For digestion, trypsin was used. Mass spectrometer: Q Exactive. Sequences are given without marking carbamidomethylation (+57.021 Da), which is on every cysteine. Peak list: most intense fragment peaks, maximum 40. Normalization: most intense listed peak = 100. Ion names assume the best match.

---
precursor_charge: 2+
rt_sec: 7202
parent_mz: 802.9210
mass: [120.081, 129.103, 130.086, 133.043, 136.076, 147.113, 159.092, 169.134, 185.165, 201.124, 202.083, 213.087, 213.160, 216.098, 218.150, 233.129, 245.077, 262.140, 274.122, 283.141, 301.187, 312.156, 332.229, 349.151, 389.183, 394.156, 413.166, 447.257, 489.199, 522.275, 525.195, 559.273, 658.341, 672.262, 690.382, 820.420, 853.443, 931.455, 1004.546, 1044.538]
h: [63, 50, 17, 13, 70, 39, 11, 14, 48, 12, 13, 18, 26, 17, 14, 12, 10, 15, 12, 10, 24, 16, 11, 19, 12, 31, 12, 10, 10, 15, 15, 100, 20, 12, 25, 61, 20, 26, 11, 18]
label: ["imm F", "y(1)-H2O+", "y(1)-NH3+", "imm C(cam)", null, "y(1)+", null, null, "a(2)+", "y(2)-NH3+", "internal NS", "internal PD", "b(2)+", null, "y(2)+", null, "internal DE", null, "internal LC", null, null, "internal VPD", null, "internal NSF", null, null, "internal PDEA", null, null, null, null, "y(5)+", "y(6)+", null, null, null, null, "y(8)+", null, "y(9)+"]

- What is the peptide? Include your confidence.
  #1 IVNSFLCLVPDEAK (99%)

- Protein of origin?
  FHF complex subunit HOOK-interacting protein C-terminal domain-containing protein (A0A8C4IC25), residues 651 to 664.

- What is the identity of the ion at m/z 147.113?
  m/z 147.113 is identified as y(1)+, representing the last residue (K), charge 1+.

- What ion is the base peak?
  m/z 559.273 corresponds to y(5)+, i.e. the last 5 residues (PDEAK), charge 1+.

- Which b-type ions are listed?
  b2.